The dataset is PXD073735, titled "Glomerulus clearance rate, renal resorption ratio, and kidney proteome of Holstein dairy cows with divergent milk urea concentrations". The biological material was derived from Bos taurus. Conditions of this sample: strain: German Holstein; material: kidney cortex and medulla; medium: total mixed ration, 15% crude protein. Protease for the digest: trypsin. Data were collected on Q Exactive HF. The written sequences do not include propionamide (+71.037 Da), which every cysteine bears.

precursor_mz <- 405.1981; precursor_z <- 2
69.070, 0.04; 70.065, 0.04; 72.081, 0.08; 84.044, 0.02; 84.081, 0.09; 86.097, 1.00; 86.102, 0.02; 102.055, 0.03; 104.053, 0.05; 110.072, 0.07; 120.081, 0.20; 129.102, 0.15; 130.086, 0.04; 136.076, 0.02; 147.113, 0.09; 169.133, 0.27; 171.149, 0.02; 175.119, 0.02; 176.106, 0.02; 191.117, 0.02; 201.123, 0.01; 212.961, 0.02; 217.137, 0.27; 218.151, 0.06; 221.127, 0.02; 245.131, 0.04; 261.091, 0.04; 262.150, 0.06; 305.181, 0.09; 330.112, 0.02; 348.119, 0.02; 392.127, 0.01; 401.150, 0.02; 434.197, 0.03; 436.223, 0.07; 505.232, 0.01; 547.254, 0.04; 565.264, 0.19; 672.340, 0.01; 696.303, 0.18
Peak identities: 147.113 (y1), 218.151 (y2), 305.181 (y3), 436.223 (y4), 565.264 (y5), 696.303 (y6), 245.131 (b2), 129.102 (y1-H2O), 130.086 (y1-NH3), 201.123 (y2-NH3), 547.254 (y5-H2O), 217.137 (a2), 261.091 (internal-ME), 330.112 (internal-EMS-H2O), 348.119 (internal-EMS), 84.044 (imm E-H2O), 84.081 (imm K-NH3), 86.097 (imm L/I), 102.055 (imm E), 104.053 (imm M)
Candidate sequences:
1. IMEMSAK	0.99
PTMs: none; Calculated monoisotopic mass: 808.3823 Da; Mass error: -0.8 ppm; Intensity explained: 72%; Bonds covered: 6 of 6; Source protein: 4-trimethylaminobutyraldehyde dehydrogenase (ALDH9A1, Q2KJH9); Order not fixed by the main ion series: none